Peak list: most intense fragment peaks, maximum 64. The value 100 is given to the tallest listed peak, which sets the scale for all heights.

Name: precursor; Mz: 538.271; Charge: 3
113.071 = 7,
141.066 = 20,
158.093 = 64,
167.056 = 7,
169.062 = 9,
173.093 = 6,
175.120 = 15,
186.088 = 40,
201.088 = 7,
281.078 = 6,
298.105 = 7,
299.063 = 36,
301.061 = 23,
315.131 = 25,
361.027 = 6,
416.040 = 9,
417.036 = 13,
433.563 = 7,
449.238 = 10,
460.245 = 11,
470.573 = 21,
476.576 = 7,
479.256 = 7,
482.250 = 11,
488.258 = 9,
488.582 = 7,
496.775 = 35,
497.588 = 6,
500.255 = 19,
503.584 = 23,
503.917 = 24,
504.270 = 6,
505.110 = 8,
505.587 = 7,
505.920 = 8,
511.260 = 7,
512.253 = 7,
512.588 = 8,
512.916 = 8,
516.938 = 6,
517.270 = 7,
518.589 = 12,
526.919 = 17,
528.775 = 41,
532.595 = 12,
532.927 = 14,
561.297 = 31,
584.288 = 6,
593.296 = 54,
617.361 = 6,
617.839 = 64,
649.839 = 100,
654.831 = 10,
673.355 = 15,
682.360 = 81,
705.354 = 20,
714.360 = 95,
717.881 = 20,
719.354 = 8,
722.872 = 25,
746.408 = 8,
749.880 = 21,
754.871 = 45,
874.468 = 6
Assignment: NAELEHQLRAM(ox)ER, probability 99%
Chemical formula: C65H109N23O23S
Calculated mass: 1611.7787 Da
Bond coverage: 7 of 12
From protein: Homer protein homolog 3 (HOMER3, Q9NSC5)
Protein's organism: Homo sapiens
Precursor neutral mass: 1611.791 Da
Order taken from the database: Q7-E12
Peaks accounted for:
a2 158.093
b2-NH3 169.062
int(AE-CO) 173.093
y1 175.120
b2 186.088
int(AE) 201.088
b3-NH3 298.105
b3 315.131
y10+++ 433.563
y7++ 460.245
y11+++ 476.576
y8-CH4SO++ 496.775
y12+++ 500.255
prec-CH4SO+++ 516.938
prec-CH4SO+++ isotope 517.270
y8++ 528.775
prec-NH3+++ 532.595
prec-NH3+++ isotope 532.927
y9-CH4SO++ 561.297
y9-H2O++ 584.288
y9++ 593.296
y10-CH4SO++ 617.839
y10++ 649.839
y11-CH4SO++ 682.360
y11-H2O++ 705.354
y11++ 714.360
y12-CH4SO++ 717.881
y12++ 749.880

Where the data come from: The specimen is from Homo sapiens. The protease used was trypsin. The data were collected using HCD fragmentation.